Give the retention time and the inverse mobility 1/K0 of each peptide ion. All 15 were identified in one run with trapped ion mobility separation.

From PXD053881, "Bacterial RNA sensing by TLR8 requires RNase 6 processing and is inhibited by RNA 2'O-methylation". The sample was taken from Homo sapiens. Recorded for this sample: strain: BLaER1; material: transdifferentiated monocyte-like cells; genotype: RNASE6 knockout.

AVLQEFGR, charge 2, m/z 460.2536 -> 1/K0 0.797, RT 32.9 min
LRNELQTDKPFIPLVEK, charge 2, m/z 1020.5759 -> 1/K0 1.181, RT 57.6 min
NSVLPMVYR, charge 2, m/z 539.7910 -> 1/K0 0.849, RT 51.2 min
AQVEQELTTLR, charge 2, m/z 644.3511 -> 1/K0 0.931, RT 43.2 min
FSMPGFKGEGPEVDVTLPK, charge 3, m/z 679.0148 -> 1/K0 0.884, RT 73.8 min
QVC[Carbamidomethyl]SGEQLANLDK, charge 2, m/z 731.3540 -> 1/K0 1.000, RT 31.2 min
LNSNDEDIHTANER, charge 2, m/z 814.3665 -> 1/K0 1.005, RT 9.0 min
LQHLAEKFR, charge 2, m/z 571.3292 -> 1/K0 0.902, RT 37.8 min
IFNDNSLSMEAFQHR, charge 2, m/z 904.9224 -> 1/K0 1.120, RT 61.0 min
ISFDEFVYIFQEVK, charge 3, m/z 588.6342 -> 1/K0 0.833, RT 94.0 min
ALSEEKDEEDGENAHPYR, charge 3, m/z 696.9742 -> 1/K0 0.942, RT 10.7 min
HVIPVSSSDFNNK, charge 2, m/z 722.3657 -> 1/K0 0.972, RT 27.0 min
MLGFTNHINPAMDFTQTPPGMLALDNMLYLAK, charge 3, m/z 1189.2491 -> 1/K0 1.124, RT 93.6 min
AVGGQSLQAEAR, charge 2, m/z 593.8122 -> 1/K0 0.900, RT 13.7 min
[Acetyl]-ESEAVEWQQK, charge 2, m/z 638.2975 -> 1/K0 0.916, RT 31.3 min